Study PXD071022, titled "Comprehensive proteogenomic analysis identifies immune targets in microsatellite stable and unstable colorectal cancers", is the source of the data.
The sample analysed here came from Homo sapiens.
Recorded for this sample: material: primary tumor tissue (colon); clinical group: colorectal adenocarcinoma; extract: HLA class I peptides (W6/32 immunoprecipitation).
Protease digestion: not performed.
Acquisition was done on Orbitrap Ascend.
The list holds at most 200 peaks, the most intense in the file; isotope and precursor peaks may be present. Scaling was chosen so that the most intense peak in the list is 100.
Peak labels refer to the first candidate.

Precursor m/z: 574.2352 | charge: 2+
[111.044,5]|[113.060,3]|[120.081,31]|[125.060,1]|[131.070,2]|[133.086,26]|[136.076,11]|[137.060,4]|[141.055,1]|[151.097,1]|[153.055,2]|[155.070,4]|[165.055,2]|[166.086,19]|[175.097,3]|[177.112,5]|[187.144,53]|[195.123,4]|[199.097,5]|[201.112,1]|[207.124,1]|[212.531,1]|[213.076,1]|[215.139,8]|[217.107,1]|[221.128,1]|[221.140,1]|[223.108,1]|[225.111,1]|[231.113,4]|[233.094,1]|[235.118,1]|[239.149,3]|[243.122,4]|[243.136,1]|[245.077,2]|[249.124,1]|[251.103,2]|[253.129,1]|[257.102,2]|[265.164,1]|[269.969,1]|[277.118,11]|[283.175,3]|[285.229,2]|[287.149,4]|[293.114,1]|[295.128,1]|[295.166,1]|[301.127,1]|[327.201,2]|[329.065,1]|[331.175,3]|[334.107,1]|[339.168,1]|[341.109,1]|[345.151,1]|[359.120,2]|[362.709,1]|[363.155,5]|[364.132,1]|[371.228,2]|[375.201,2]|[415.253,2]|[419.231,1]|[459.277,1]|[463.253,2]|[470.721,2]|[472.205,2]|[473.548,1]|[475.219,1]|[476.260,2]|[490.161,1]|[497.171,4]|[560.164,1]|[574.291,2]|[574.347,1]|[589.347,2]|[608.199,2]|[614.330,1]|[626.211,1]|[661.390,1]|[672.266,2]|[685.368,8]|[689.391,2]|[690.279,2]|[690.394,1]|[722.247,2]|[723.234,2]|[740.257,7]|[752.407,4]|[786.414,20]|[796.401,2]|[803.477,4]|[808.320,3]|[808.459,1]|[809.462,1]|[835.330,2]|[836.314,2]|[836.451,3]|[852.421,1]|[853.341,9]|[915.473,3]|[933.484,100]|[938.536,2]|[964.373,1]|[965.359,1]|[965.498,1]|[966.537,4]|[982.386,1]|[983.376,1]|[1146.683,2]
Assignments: y1+ +F = 166.086, y2+ +E = 295.128, b2+ +YS = 251.103, b4+ +MD = 497.171, b5+ +E = 626.211, b6+ +N = 740.257, b7+ +L = 853.341, b8+ +E = 982.386, y2-H2O+ = 277.118, b2-H2O+ = 233.094, b3-H2O+ = 364.132, b5-H2O+ = 608.199, b6-H2O+ = 722.247, b6-NH3+ = 723.234, b7-H2O+ = 835.330, b7-NH3+ = 836.314, b8-H2O+ = 964.373, b8-NH3+ = 965.359, a2+ = 223.108, int(SMD) = 334.107, int(DEN-H2O) = 341.109, int(DEN) = 359.120, int(DENL) = 472.205, int(MDEN) = 490.161, immonium F = 120.081, immonium Y = 136.076
Sequences that fit:
#1 YSMDENLEF	0.99
Elemental formula: C50H70N10O19S; Backbone bonds with an ion: 6 of 8; Order not shown by the fragments: Y1-S2, M3-D4
Further peaks fit a co-eluting peptide: TIFTARLYY [z=2] - b2+ = 215.139, b4+ = 463.253, y4+ = 614.330, y5+ = 685.368, b6+ = 690.394, y6+ = 786.414, b7+ = 803.477, y7+ = 933.484, b8+ = 966.537